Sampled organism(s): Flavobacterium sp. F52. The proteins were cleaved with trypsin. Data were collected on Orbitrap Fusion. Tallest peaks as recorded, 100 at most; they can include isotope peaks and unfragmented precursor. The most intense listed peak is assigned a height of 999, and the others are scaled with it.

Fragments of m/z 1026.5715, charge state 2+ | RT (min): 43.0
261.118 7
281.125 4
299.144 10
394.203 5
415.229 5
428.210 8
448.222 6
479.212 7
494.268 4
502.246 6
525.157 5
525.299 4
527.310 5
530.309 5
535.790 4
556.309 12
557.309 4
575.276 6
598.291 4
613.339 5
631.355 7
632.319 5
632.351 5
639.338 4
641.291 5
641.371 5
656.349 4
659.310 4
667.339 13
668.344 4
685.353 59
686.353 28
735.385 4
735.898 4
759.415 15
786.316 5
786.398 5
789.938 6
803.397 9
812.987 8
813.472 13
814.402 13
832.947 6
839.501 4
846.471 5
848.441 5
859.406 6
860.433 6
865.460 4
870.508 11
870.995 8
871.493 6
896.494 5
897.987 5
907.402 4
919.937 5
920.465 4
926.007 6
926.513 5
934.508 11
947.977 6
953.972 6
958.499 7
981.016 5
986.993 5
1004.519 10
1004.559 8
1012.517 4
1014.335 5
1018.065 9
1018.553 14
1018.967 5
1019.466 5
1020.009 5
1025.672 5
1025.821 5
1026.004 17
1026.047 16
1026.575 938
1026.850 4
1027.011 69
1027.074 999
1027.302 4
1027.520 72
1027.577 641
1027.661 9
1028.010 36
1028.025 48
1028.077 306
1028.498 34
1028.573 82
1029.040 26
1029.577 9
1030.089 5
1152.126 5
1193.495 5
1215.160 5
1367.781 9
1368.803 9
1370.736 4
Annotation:
precursor++ isotope	1027.074
precursor++	1026.575
precursor++ 2nd isotope	1027.577
b6+	685.353
b6+ isotope	686.353
y6+	759.415
b6-H2O+	667.339
b5+	556.309
y16++	934.508
precursor-NH3++	1018.065
y12+	1367.781
b4+	428.210
y14++	812.987
y5+	631.355
y16-NH3++	926.007
y5-H2O+	613.339
y4+	530.309
y16-NH3++ isotope	926.513
b5+ isotope	557.309
b6-H2O+ isotope	668.344
Assignment: ALQDKEPLTALLQTLQNR
Posterior probability: 90%
PTMs: none | Mass error: -4.4 ppm | Bond coverage: 7 of 17 | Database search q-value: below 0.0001 | Observed mass: 2051.128 Da | Residues whose order the peaks leave open: A1-L2, Q3-D4, P7-L12, L15-R18